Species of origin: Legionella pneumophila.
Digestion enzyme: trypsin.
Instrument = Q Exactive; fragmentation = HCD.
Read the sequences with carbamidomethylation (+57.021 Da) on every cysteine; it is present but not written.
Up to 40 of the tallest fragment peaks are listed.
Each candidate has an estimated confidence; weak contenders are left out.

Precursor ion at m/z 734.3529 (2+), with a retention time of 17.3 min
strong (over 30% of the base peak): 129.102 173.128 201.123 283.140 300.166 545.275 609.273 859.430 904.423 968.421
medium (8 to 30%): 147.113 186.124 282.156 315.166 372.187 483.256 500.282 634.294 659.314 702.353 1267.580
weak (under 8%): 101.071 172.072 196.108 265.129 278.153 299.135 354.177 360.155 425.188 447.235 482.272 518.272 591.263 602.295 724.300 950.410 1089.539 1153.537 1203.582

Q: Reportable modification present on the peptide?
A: Yes, the peptide has oxidation on M11.

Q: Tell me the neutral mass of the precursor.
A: Subtract 1.00728 from the m/z and multiply the result by 2: 1466.691 Da.

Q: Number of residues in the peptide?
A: 13 residues.

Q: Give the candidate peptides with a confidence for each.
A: TVNGKPFDPSM[Oxidation]MK (prob. 85%); else TVNGKPFDPSMM[Oxidation]K (prob. 10%)
The fragments leave the site open.

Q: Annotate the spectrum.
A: 129.102 is y1-H2O+, 147.113 is y1+, 172.072 is NG internal, 173.128 is a2+, 186.124 is GK internal, 201.123 is b2+, 278.153 is y2+, 300.166 is NGK internal, 315.166 is b3+, 354.177 is b4-H2O+, 360.155 is PFD internal, 372.187 is b4+, 425.188 is y3+, 482.272 is b5-H2O+, 483.256 is b5-NH3+, 500.282 is b5+, 545.275 is y5-CH4SO+, 591.263 is y5-H2O+, 602.295 is y11-CH4SO++, 609.273 is y5+, 634.294 is y11++, 702.353 is p-CH4SO++, 724.300 is y6+, 859.430 is b8+, 904.423 is y8-CH4SO+, 950.410 is y8-H2O+, 968.421 is y8+, 1089.539 is y10-CH4SO+, 1153.537 is y10+, 1203.582 is y11-CH4SO+, 1267.580 is y11+

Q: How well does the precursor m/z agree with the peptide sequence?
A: Theoretical m/z 734.3522; mass error +1.0 ppm.